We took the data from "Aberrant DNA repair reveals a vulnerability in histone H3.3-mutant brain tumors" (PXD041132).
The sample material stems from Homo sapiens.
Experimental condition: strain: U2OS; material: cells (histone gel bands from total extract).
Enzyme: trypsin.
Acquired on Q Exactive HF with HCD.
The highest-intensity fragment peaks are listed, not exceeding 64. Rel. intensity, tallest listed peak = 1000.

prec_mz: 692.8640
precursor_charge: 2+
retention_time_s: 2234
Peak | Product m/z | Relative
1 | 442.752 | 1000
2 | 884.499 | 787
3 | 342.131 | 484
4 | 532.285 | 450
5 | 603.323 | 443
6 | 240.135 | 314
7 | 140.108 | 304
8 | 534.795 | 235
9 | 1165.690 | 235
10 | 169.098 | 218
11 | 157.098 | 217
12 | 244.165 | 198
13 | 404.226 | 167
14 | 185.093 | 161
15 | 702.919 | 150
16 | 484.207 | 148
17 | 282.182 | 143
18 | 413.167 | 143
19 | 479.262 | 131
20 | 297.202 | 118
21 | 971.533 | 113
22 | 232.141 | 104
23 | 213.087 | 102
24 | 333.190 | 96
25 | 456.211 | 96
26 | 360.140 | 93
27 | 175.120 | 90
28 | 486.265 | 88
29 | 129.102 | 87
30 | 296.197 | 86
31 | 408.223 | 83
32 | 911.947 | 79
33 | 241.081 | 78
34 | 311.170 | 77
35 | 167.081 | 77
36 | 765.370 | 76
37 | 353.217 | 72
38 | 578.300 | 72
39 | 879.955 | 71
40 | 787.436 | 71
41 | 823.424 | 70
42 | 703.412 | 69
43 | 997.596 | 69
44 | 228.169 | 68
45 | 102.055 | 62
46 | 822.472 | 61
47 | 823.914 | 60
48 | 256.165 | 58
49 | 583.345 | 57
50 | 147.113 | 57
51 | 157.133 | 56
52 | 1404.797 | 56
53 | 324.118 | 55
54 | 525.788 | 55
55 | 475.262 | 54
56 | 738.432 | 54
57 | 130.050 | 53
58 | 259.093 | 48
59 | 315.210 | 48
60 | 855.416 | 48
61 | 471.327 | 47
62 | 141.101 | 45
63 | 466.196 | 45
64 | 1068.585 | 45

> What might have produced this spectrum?
QTSPSPK[Propionyl]AGAATGR (0.90)

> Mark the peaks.
175.120 y1; 232.141 y2; 333.190 y3; 404.226 y4; 475.262 y5; 532.285 y6; 603.323 y7; 884.499 y9; 442.752 y9^2+; 971.533 y10; 486.265 y10^2+; 1068.585 y11; 534.795 y11^2+; 525.788 y11-H2O^2+; 213.087 b2-NH3; 484.207 b5-NH3; 157.098 internal SP-CO; 167.081 internal SP-H2O; 185.093 internal SP; 228.169 internal K[Propionyl]A-CO; 256.165 internal K[Propionyl]A; 282.182 internal PK[Propionyl]; 353.217 internal PK[Propionyl]A

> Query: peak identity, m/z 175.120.
m/z 175.120 is due to y1, that is, the last residue (R), charge 1+.

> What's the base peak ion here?
At m/z 442.752 the ion is y9^2+, which denotes the last 9 residues (PKAGAATGR), charge 2+.